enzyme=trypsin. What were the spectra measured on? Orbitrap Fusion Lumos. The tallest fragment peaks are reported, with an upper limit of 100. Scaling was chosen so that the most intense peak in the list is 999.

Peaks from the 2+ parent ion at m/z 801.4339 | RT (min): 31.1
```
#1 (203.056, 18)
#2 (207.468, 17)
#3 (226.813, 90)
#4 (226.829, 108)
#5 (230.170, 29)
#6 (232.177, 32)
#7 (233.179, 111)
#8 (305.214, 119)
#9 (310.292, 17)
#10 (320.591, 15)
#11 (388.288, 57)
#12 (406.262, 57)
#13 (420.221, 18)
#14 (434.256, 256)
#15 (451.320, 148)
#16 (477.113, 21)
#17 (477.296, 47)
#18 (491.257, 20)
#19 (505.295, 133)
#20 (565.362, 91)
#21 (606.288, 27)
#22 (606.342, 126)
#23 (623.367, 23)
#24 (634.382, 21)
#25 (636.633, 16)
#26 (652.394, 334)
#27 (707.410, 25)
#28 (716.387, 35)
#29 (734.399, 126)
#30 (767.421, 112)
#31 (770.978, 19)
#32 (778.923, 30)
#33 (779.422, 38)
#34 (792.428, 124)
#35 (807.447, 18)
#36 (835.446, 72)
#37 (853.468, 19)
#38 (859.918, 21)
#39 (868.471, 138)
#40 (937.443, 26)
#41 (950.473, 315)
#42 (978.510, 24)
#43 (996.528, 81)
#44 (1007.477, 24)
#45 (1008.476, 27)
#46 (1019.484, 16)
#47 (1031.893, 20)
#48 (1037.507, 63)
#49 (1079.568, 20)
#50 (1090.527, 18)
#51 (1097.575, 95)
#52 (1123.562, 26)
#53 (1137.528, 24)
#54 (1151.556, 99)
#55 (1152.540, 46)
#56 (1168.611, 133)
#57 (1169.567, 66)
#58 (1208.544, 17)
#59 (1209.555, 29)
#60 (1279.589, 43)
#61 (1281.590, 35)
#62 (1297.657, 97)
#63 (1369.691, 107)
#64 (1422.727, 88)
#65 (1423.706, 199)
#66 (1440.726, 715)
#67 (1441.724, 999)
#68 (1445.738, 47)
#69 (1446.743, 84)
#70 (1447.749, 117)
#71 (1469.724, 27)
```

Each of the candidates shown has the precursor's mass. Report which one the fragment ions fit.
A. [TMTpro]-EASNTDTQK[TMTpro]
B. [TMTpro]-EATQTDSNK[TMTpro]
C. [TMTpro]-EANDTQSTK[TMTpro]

Option: B; peptide: [TMTpro]-EATQTDSNK[TMTpro]. The counts of b and y ions that match are 6 for A, 16 for B and 6 for C.

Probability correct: 0.99
Ion assignments: 305.21 -> whole tag | 406.26 -> a1 | 434.26 -> b1 | 451.32 -> y1 | 477.30 -> a2 | 505.30 -> b2 | 565.36 -> y2 | 606.34 -> b3 | 634.38 -> y3-H2O | 652.39 -> y3 | 716.39 -> b4-H2O | 734.40 -> b4 | 767.42 -> y4 | 792.43 -> precursor-H2O^2 | 807.45 -> a5 | 835.45 -> b5 | 868.47 -> y5 | 950.47 -> b6 | 978.51 -> y6-H2O | 996.53 -> y6 | 1037.51 -> b7 | 1079.57 -> y7-H2O | 1097.58 -> y7 | 1151.56 -> b8 | 1168.61 -> y8